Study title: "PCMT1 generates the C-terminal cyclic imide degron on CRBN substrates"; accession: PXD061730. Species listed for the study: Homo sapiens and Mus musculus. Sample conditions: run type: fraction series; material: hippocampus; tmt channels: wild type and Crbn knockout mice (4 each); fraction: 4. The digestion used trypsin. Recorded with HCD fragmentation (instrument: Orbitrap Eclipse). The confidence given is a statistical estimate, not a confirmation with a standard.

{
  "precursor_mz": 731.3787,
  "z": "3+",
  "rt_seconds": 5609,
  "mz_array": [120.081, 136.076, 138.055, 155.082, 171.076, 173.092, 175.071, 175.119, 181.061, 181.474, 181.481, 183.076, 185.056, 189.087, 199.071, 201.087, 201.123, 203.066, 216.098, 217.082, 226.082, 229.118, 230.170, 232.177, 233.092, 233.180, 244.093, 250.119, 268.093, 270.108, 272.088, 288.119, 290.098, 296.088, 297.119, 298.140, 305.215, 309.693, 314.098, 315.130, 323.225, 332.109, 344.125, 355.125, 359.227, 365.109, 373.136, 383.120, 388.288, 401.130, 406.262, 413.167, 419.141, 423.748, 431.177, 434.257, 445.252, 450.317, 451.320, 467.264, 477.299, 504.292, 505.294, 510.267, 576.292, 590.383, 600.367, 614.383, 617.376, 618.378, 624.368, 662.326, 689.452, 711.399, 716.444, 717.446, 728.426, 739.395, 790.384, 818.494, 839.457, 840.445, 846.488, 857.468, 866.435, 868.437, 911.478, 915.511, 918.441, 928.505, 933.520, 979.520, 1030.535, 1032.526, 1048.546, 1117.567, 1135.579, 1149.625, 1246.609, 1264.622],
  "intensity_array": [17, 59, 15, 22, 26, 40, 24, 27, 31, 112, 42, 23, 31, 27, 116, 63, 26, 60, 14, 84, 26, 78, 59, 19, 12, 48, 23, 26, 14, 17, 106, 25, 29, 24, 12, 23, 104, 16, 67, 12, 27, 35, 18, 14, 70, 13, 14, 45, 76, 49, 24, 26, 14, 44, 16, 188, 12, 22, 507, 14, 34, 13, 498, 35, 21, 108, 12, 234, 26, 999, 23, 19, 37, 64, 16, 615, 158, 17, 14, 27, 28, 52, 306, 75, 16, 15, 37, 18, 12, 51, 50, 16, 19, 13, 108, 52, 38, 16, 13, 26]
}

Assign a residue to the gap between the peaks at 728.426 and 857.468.
The observed gap, 129.042, agrees with the residue mass of glutamate (E), 129.043.

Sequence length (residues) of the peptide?
14 residues long.

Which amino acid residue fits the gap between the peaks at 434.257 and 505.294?
The interval measures 71.037 and matches alanine (A), residue mass 71.037.

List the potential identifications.
[TMTpro]-EAIVESDSEAENYK[TMTpro], probability 0.99

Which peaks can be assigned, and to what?
mz,ion
451.32,y1
614.38,y2
728.43,y3
857.47,y4
928.51,y5
434.26,b1
505.29,b2
618.38,b3
717.45,b4
846.49,b5
933.52,b6
1048.55,b7
1135.58,b8
1264.62,b9
711.40,y3-NH3
839.46,y4-H2O
840.45,y4-NH3
911.48,y5-NH3
600.37,b3-H2O
915.51,b6-H2O
1030.54,b7-H2O
1117.57,b8-H2O
1246.61,b9-H2O
406.26,a1
477.30,a2
590.38,a3
689.45,a4
818.49,a5
173.09,internal EA-CO
175.07,internal SD-CO
183.08,internal EA-H2O
185.06,internal SD-H2O
189.09,internal ES-CO
199.07,internal ES-H2O
201.09,internal EA
201.12,internal VE-CO
203.07,internal SD
216.10,internal EN-CO
217.08,internal ES
226.08,internal EN-H2O
229.12,internal VE
244.09,internal EN
270.11,internal SEA-H2O
272.09,internal SDS-H2O
288.12,internal SEA
290.10,internal SDS
297.12,internal AEN-H2O
314.10,internal ESD-H2O
315.13,internal AEN
332.11,internal ESD
419.14,internal ESDS
431.18,internal VESD
136.08,imm. Y
305.22,whole tag

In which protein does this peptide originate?
Intermembrane lipid transfer protein VPS13A (Vps13a, Q5H8C4, Mus musculus), residues 1805 to 1818.